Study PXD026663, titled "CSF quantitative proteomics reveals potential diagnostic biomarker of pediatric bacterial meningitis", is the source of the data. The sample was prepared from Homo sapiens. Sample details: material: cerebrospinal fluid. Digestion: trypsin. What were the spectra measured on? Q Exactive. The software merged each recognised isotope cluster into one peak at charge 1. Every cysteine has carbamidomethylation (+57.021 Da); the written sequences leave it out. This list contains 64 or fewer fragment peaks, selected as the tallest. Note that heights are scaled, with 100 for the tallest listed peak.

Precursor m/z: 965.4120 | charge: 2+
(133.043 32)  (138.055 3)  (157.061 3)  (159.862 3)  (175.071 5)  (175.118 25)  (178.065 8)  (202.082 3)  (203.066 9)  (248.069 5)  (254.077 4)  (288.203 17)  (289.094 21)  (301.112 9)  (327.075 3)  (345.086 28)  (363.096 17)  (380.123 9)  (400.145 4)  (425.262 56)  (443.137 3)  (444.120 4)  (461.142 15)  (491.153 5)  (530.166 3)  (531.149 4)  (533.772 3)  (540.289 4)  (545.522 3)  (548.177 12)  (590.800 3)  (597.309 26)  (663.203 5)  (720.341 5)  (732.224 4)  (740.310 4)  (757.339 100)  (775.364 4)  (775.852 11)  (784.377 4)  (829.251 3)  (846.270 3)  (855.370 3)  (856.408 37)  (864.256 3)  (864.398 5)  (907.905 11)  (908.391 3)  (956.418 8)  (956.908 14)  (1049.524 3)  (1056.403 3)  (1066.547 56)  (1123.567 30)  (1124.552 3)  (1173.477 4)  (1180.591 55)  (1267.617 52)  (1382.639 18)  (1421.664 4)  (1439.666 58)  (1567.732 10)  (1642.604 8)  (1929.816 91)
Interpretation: DSCQGDSGGPLVCGDHLR - 99%
PTMs: only the fixed ones
Molecular formula: C75H120N26O30S2
Precursor mass error: -0.6 ppm
Explained intensity: 94%
Cleavages seen: 16 of 17
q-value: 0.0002
Neutral mass: 1928.809 Da
Order not shown by the fragments: P10-L11
Assigned peaks:
| m/z | ion |
|---|---|
| 133.043 | imm C(cam) |
| 175.071 | a2 |
| 175.118 | y1 |
| 202.082 | internal SGG |
| 203.066 | b2 |
| 248.069 | internal SC |
| 288.203 | y2 |
| 289.094 | internal CQ |
| 301.112 | internal QGD |
| 345.086 | b3-18 |
| 363.096 | b3 |
| 425.262 | y3 |
| 461.142 | internal CQGD |
| 491.153 | b4 |
| 530.166 | b5-18 |
| 531.149 | b5-17 |
| 533.772 | y9(2+) |
| 540.289 | y4 |
| 548.177 | b5 |
| 590.800 | y11(2+) |
| 597.309 | y5 |
| 663.203 | b6 |
| 720.341 | y14(2+) |
| 732.224 | b7-18 |
| 740.310 | y6-17 |
| 757.339 | y6 |
| 775.364 | y15-18(2+) |
| 775.852 | y15-17(2+) |
| 784.377 | y15(2+) |
| 846.270 | b9-18 |
| 855.370 | y16-18(2+) |
| 856.408 | y7 |
| 907.905 | y17(2+) |
| 956.418 | parent-18(2+) |
| 956.908 | parent-17(2+) |
| 1049.524 | y9-17 |
| 1056.403 | b11-18 |
| 1066.547 | y9 |
| 1123.567 | y10 |
| 1173.477 | b12 |
| 1180.591 | y11 |
| 1267.617 | y12 |
| 1382.639 | y13 |
| 1421.664 | y14-18 |
| 1439.666 | y14 |
| 1567.732 | y15 |
| 1642.604 | b16 |
| 1929.816 | parent |